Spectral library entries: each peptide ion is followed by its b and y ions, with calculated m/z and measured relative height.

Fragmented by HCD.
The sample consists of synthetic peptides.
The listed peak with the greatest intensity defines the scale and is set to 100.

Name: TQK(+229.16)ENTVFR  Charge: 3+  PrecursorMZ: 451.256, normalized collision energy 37
```
- 175.119, 100% [y1]
- 230.114, 24% [b2]
- 294.189, 16% [b3++]
- 322.187, 39% [y2]
- 421.256, 31% [y3]
- 522.303, 34% [y4]
- 561.827, 50% [y7++]
- 636.346, 30% [y5]
- 765.389, 19% [y6]
```

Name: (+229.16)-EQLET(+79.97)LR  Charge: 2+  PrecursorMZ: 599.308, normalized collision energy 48
```
- 175.119, 100% [y1]
- 288.203, 33% [y2]
- 359.213, 62% [b1]
- 487.271, 100% [b2]
- 600.355, 29% [b3]
- 729.398, 14% [b4]
```

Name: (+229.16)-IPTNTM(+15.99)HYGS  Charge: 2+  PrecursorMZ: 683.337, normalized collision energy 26
```
- 326.135, 7% [y3]
- 343.254, 45% [b1]
- 463.194, 23% [y4]
- 520.773, 100% [b7++]
- 541.355, 2% [b3]
- 602.305, 91% [b8++]
- 610.229, 4% [y5]
- 630.816, 48% [b9++]
- 655.398, 9% [b4]
- 711.277, 2% [y6]
- 756.445, 18% [b5]
- 903.481, 65% [b6]
- 1023.420, 40% [y9]
- 1040.540, 16% [b7]
```